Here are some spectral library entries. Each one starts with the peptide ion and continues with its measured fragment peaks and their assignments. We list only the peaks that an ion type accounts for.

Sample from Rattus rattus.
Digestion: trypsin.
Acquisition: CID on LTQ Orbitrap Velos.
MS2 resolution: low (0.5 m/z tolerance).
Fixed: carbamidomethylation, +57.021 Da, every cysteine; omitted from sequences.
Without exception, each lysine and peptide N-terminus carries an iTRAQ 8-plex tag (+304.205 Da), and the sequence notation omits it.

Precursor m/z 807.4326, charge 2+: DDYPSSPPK
535.28 | 100 [b(2)],
916.66 | 70 [y(6)],
1079.66 | 60 [y(7)],
645.53 | 58 [y(3)],
698.46 | 56 [b(3)],
917.56 | 36 [y(6) 13C],
451.44 | 31 [y(1)],
699.50 | 22 [b(3) 13C],
969.54 | 22 [b(6)],
1080.74 | 21 [y(7) 13C],
1194.77 | 20 [y(8)],
732.67 | 18 [y(4)],
420.35 | 15 [b(1)],
536.38 | 13 [b(2) 13C],
970.51 | 12 [b(6) 13C],
646.63 | 11 [y(3) 13C],
548.44 | 10 [y(2)],
1061.66 | 10 [y(7)-H2O],
670.44 | 10 [a(3)],
517.40 | 7 [b(2)-H2O],
864.62 | 6 [b(5)-H2O],
819.59 | 5 [y(5)],
1176.72 | 4 [y(8)-H2O],
421.38 | 4 [b(1) 13C]
Est. probability: 99%

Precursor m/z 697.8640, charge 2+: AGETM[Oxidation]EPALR
456.36 | 100 [y(4)],
1090.57 | 85 [b(8)-NH3],
376.34 | 56 [b(1)],
1091.56 | 42 [b(8)-NH3 13C],
939.53 | 41 [b(6)],
1019.56 | 39 [y(9)],
562.33 | 33 [b(3)],
1089.56 | 24 [b(8)-H2O],
833.51 | 22 [y(7)],
1020.53 | 19 [y(9) 13C],
457.37 | 18 [y(4) 13C],
433.34 | 14 [b(2)],
940.48 | 11 [b(6) 13C],
663.44 | 8 [b(4)]
Est. probability: 99%

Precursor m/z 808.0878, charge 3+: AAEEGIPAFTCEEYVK
875.58 | 100 [b(6)],
876.54 | 41 [b(6) 13C],
451.40 | 40 [y(1)],
550.37 | 32 [y(2)],
713.64 | 24 [y(3)],
1043.77 | 12 [b(8)],
842.64 | 7 [y(4)],
971.63 | 7 [y(5)],
452.37 | 6 [y(1) 13C],
1190.74 | 6 [b(9)],
774.41 | 5 [y(10) 2+],
551.46 | 5 [y(2) 13C],
714.53 | 4 [y(3) 13C],
762.56 | 4 [b(5)],
1191.74 | 4 [b(9) 13C],
705.45 | 3 [b(4)],
843.65 | 3 [y(4) 13C],
376.47 | 3 [b(1)],
1131.69 | 2 [y(6)],
1291.78 | 2 [b(10)],
1044.76 | 2 [b(8) 13C],
1292.76 | 2 [b(10) 13C]
Est. probability: 99%

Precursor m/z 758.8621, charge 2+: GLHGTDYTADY
475.41 | 100 [b(2)],
612.54 | 99 [b(3)],
668.48 | 97 [b(10) 2+],
885.61 | 82 [b(6)],
362.34 | 49 [b(1)],
447.49 | 37 [a(2)],
1048.58 | 32 [b(7)],
584.53 | 30 [a(3)],
451.28 | 21 [y(4)-H2O],
886.59 | 20 [b(6) 13C],
632.36 | 19 [y(5)],
613.50 | 15 [b(3) 13C],
476.53 | 12 [b(2) 13C],
297.30 | 12 [y(2)],
368.29 | 11 [y(3)],
770.57 | 11 [b(5)],
1042.53 | 11 [y(9)]
Est. probability: 99%

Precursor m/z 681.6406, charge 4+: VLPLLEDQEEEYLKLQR
517.41 | 100 [b(2)],
942.78 | 71 [y(12) 2+],
727.59 | 56 [b(4)],
878.23 | 54 [y(11) 2+],
404.38 | 32 [b(1)],
999.35 | 29 [y(13) 2+],
518.40 | 21 [b(2) 13C],
416.41 | 20 [y(3)],
692.12 | 20 [y(8) 2+],
840.70 | 19 [b(5)],
424.90 | 19 [y(4) 2+],
756.41 | 18 [y(9) 2+],
563.00 | 18 [y(6) 2+],
728.62 | 17 [b(4) 13C],
938.75 | 15 [b(13) 2+],
1104.45 | 15 [y(15) 2+],
820.48 | 12 [y(10) 2+],
774.34 | 11 [y(16) 3+],
882.17 | 10 [b(12) 2+],
307.93 | 10 [b(3) 2+],
627.59 | 9 [y(7) 2+],
969.67 | 9 [b(6)],
841.70 | 8 [b(5) 13C],
800.64 | 6 [b(11) 2+],
747.62 | 6 [y(9)-H2O 2+],
303.34 | 6 [y(2)],
417.44 | 5 [y(3) 13C]
Est. probability: 99%

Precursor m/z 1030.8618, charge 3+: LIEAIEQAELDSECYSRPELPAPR
731.63 | 100 [b(4)],
553.30 | 84 [y(5)],
418.31 | 71 [b(1)],
779.56 | 66 [y(7)],
531.45 | 62 [b(2)],
440.45 | 53 [y(4)],
1101.60 | 40 [b(7)],
660.65 | 39 [b(3)],
1301.97 | 39 [b(9)],
1561.80 | 29 [y(13)],
390.30 | 28 [y(7) 2+ or a(1)],
1180.56 | 28 [y(20) 2+],
945.77 | 26 [a(6)],
780.60 | 26 [y(7) 13C],
844.76 | 22 [b(5)]
Est. probability: 99%